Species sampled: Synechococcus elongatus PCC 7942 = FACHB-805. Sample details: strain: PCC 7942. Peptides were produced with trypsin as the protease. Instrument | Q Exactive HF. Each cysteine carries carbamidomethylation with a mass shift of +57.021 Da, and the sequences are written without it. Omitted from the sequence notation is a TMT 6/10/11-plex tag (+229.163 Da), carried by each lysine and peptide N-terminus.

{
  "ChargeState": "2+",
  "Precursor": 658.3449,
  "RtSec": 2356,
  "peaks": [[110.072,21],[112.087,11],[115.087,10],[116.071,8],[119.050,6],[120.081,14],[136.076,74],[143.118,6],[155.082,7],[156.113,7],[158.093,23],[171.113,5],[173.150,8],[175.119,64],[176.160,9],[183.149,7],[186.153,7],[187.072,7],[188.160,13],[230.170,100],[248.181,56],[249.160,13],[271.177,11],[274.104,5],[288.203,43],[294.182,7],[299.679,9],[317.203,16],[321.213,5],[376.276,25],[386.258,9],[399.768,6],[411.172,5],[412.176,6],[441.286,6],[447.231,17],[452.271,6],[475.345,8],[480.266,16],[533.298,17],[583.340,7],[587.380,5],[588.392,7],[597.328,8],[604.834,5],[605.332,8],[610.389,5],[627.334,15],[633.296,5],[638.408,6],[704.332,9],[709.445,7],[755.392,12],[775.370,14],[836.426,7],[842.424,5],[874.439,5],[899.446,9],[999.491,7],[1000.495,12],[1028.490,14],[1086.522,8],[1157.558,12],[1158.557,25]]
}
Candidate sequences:
#1 SYFQSGELR, almost certain, 99%
Modified residues: only the fixed ones; Molecular formula: C56[13C]4H91N14[15N]O18; Calculated monoisotopic mass: 1314.6771 Da; Intensity explained: 51%; Backbone bonds with an ion: 8 of 8; Organism: Synechococcus sp.
Assignments: immonium R-NH3 (112.09) | immonium F (120.08) | immonium Y (136.08) | y1-NH3+ (158.09) | y1+ (175.12) | whole tag (230.17) | y2-NH3+ (271.18) | internal-SGE (274.10) | y2+ (288.20) | b1+ (317.20) | a2+ (452.27) | b2+ (480.27) | b3+ (627.33) | b4+ (755.39) | y7+ (836.43) | b5+ (842.42) | b6+ (899.45) | y8+ (999.49) | a7+ (1000.50) | b7+ (1028.49)